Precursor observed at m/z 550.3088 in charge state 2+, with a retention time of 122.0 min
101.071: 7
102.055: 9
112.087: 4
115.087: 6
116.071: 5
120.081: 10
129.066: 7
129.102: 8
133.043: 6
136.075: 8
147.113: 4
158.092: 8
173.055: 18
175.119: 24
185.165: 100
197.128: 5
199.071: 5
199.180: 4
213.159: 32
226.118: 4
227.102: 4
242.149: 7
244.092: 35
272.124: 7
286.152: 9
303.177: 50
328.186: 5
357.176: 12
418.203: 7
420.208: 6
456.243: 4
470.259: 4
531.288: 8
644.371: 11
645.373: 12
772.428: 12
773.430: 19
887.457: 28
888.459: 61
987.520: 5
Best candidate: LVDGALIDQR (secure, 99%)
Mods: none
Elemental formula: C47H82N14O16
Monoisotopic mass: 1098.6033 Da
Precursor mass error: -0.3 ppm
Intensity explained: 69%
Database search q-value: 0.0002
From protein: T-complex protein 1 subunit delta (Bma-cct-4, A0A1I9G4C8)
Protein positions: 218-227
Observed mass: 1098.603 Da
Residues whose order the peaks leave open: L1-V2, G4-A5
Matched peaks:
101.071: 7 = imm Q
102.055: 9 = none
112.087: 4 = imm R-NH3
115.087: 6 = none
116.071: 5 = none
120.081: 10 = none
129.066: 7 = internal-GA
129.102: 8 = none
133.043: 6 = none
136.075: 8 = none
147.113: 4 = none
158.092: 8 = y1-NH3
173.055: 18 = internal-DG
175.119: 24 = y1
185.165: 100 = a2
197.128: 5 = none
199.071: 5 = none
199.180: 4 = none
213.159: 32 = b2
226.118: 4 = none
227.102: 4 = none
242.149: 7 = internal-GAL
244.092: 35 = internal-DQ
272.124: 7 = internal-VDG
286.152: 9 = y2-NH3
303.177: 50 = y2
328.186: 5 = b3
357.176: 12 = internal-IDQ
418.203: 7 = y3
420.208: 6 = none
456.243: 4 = b5
470.259: 4 = internal-LIDQ
531.288: 8 = y4
644.371: 11 = y5
645.373: 12 = none
772.428: 12 = y7
773.430: 19 = none
887.457: 28 = y8
888.459: 61 = none
987.520: 5 = none

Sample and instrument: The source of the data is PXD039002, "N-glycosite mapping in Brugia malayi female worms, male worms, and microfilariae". Organism: Brugia malayi. Digestion protease: trypsin. The measurements were made on Q Exactive.